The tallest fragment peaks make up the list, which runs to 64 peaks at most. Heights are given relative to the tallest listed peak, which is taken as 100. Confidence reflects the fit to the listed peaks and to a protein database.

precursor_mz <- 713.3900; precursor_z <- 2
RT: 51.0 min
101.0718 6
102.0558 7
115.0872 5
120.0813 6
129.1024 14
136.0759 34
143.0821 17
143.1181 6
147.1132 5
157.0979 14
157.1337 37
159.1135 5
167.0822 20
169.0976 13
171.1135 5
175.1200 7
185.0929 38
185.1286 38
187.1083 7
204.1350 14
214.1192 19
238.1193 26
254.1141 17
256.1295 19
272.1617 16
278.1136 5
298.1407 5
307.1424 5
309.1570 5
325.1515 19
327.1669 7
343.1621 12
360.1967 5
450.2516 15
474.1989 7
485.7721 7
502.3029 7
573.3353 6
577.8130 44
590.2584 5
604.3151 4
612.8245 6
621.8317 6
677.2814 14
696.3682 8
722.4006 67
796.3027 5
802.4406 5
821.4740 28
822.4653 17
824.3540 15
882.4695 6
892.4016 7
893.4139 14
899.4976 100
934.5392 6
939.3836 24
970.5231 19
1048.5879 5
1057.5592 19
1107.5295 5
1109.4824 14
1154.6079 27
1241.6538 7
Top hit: ALSPSAPTQAANLGK - 99%
Elemental formula: C61H104N18O21
Precursor error: +2.2 ppm
Bond coverage: 10 of 14
Source protein: Hairy/enhancer-of-split related with YRPW motif protein 1 (HEY1, Q9Y5J3)
Order not shown by the fragments: A1-L2, T8-Q9, A11-L13
Ion assignments:
899.4976: y(9)
577.8130: y(12)++
185.1286: b(2)
157.1337: a(2)
1154.6079: y(12)
238.1193: internal PSA-H2O
1057.5592: y(11)
256.1295: internal PSA
970.5231: y(10)
272.1617: b(3)
450.2516: y(9)++
204.1350: y(2)
129.1024: y(1)-H2O
343.1621: internal SPSA
187.1083: y(2)-NH3
502.3029: y(5)
327.1669: internal PTQ
485.7721: y(10)++
1241.6538: y(13)
573.3353: y(6)
612.8245: y(13)-NH3++
101.0718: imm Q
882.4695: y(9)-NH3
309.1570: internal PTQ-H2O
802.4406: y(8)
147.1132: y(1)

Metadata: Origin (species): Homo sapiens. Ion dissociation was performed by HCD.